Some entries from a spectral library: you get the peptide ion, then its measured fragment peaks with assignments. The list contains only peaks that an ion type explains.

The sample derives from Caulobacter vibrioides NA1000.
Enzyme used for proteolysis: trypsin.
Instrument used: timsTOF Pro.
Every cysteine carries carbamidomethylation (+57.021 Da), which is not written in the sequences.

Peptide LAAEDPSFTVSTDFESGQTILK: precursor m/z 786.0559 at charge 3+
[2243.096,26] y_21; [2154.012,18] y_20-H2O; [1856.924,23] y_17; [1238.635,17] y_11; [1031.491,26] b_10; [1022.543,19] y_9; [1013.505,49] b_10-H2O; [932.434,29] b_9; [914.424,32] b_9-H2O; [875.484,53] y_8;
[831.389,50] b_8; [746.439,100] y_7; [684.321,22] b_7; [659.407,31] y_6; [602.389,16] y_5; [500.238,39] b_5; [474.329,56] y_4; [387.151,18] internal AAED; [304.116,24] internal STD
P(correct): 0.99

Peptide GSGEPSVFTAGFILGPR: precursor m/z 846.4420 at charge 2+
[1363.695,5] b_14; [1361.759,100] y_13; [1177.682,4] y_11; [1078.602,27] y_10; [933.435,4] b_10; [931.533,23] y_9; [862.394,5] b_9; [830.480,9] y_8; [761.348,11] b_8; [759.451,27] y_7;
[672.375,3] y_13-H2O^2; [614.277,24] b_7; [596.264,5] b_7-H2O; [532.274,6] internal PSVFT; [515.205,7] b_6; [442.278,13] y_4; [428.179,4] b_5; [331.124,10] b_4; [303.128,7] a_4
P(correct): 0.99